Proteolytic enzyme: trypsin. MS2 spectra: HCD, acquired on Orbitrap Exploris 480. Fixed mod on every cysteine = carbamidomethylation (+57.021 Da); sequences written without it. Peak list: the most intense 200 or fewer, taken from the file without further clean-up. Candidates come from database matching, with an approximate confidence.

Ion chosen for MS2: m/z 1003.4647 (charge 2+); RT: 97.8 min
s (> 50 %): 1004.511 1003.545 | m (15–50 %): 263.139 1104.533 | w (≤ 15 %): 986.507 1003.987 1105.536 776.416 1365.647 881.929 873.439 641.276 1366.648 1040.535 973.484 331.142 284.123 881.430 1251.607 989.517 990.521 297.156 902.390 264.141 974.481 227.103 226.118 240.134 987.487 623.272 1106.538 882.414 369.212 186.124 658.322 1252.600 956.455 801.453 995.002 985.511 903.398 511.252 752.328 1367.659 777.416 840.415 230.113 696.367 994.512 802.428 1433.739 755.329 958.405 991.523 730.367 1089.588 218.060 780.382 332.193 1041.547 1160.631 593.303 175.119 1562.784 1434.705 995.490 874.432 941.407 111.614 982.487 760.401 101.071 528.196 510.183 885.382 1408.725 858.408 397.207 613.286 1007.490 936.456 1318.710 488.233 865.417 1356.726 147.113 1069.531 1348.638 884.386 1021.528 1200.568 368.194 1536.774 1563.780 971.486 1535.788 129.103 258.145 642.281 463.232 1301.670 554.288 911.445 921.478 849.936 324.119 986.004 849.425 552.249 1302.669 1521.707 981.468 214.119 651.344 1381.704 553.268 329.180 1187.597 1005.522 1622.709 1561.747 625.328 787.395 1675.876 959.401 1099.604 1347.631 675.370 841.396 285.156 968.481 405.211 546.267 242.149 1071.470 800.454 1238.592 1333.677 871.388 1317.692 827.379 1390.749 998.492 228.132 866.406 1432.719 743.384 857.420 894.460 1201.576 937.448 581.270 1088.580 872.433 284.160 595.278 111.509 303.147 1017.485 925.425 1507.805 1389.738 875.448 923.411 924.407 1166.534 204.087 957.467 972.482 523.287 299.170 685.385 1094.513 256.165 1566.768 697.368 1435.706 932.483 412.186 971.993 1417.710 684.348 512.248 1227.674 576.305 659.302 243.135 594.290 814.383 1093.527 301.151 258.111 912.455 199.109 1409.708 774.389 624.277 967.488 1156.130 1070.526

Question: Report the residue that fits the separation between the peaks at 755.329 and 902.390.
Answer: gap=147.061; residue=phenylalanine (F); residue mass=147.068

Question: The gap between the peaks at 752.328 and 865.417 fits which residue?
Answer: The match is leucine or isoleucine (L/I): gap 113.089, residue mass 113.084.

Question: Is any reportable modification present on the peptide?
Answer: Affirmative: oxidation on M15.

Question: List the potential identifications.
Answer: EDPEGINFPAALEAM[+15.9949]GSNK (confidence 0.99)

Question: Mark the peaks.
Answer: 129.103 y1-H2O, 147.113 y1, 240.134 int PAA, 256.165 int AAL, 284.123 int PEG, 285.156 int GIN, 324.119 b3-H2O, 397.207 int PEGI, 405.211 y4, 510.183 b5-H2O, 511.252 int PEGIN, 528.196 b5, 552.249 y5, 613.286 a6, 623.272 y6, 624.277 y6 13C, 641.276 b6, 642.281 b6 13C, 658.322 int PEGINF, 752.328 y7, 755.329 b7, 849.425 y17-CH4SO 2+, 865.417 y8, 872.433 y17-H2O 2+, 881.430 y17 2+, 881.929 y17 2+ 13C, 884.386 b8-H2O, 885.382 b8-NH3, 902.390 b8, 903.398 b8 13C, 936.456 y9, 1007.490 y10, 1040.535 y11-CH4SO, 1041.547 y11-CH4SO 13C, 1104.533 y11, 1105.536 y11 13C, 1106.538 y11 13C2, 1251.607 y12, 1252.600 y12 13C, 1347.631 y13-H2O, 1348.638 y13-NH3, 1365.647 y13, 1366.648 y13 13C, 1367.659 y13 13C2

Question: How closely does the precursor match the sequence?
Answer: Theory gives m/z 1003.4622; the error is then +2.5 ppm.

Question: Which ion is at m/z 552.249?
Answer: m/z 552.249, ion y5, the last 5 residues (MGSNK), charge 1+.